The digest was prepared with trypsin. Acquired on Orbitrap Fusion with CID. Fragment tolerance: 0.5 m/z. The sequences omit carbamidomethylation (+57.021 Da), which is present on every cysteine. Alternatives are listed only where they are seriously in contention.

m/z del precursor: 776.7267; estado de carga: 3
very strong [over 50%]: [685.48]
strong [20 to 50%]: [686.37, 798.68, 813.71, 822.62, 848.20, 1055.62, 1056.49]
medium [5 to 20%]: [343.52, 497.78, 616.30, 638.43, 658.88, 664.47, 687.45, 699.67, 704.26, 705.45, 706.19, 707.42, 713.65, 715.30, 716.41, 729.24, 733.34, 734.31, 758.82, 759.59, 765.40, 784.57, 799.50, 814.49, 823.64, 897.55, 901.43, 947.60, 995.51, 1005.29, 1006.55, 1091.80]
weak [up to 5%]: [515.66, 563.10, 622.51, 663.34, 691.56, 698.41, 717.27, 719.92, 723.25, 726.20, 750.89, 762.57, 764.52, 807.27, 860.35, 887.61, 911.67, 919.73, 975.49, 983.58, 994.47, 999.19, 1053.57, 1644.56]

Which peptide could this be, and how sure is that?
SMTDQAVWDHYPIVPEKLAQ, 0.99

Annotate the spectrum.
y(6) 2+ 343.52
y(9) 2+ 497.78
b(5) 563.10
b(6)-H2O 616.30
b(11)-H2O 2+ 658.88
y(6) 685.48
y(6) 13C 686.37
y(12) 2+ or a(7) 705.45
b(12)-H2O 2+ 707.42
b(7)-H2O 715.30
b(12) 2+ or b(7)-NH3 716.41
b(7) 733.34
b(7) 13C 734.31
y(7) 784.57
y(13) 2+ 798.68
b(14)-H2O 2+ 813.71
b(14) 2+ 822.62
y(14) 2+ 848.20
y(8) 897.55
b(8)-H2O 901.43
y(16) 2+ 947.60
y(9) 994.47
y(17) 2+ 1005.29
a(9) 1006.55
y(18) 2+ 1055.62
b(18) 2+ 1056.49
b(19) 2+ 1091.80

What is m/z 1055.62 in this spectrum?
The ion at m/z 1055.62 is y(18) 2+, corresponding to the last 18 residues (TDQAVWDHYPIVPEKLAQ), charge 2+.